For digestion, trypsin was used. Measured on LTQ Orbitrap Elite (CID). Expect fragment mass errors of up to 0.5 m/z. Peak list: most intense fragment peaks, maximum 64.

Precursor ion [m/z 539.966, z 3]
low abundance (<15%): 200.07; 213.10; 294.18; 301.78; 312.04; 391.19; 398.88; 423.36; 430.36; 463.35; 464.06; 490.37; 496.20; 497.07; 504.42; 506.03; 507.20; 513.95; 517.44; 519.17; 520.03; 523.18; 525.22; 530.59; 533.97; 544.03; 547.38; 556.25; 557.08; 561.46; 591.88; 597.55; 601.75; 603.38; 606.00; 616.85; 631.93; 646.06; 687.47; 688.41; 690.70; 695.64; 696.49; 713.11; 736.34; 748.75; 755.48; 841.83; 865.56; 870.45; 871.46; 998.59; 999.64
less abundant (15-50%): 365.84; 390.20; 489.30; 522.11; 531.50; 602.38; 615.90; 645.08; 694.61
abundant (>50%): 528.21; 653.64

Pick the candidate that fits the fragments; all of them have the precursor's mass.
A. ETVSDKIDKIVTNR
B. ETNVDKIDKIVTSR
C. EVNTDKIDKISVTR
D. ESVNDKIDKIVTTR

Pick A, ETVSDKIDKIVTNR. The number of matched b and y ions is 10 for A, 4 for B, 4 for C and 1 for D.

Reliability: confident, 99%
Peak identities:
| m/z | ion |
|---|---|
| 390.20 | y3 |
| 489.30 | y4 |
| 602.38 | y5 |
| 365.84 | y6++ |
| 423.36 | y7++ |
| 544.03 | y9++ |
| 601.75 | y10++ |
| 645.08 | y11++ |
| 694.61 | y12++ |
| 213.10 | b2-H2O |
| 870.45 | b8-H2O |
| 998.59 | b9-H2O |
| 391.19 | y3 isotope |
| 490.37 | y4 isotope |
| 603.38 | y5 isotope |
| 999.64 | b9-H2O isotope |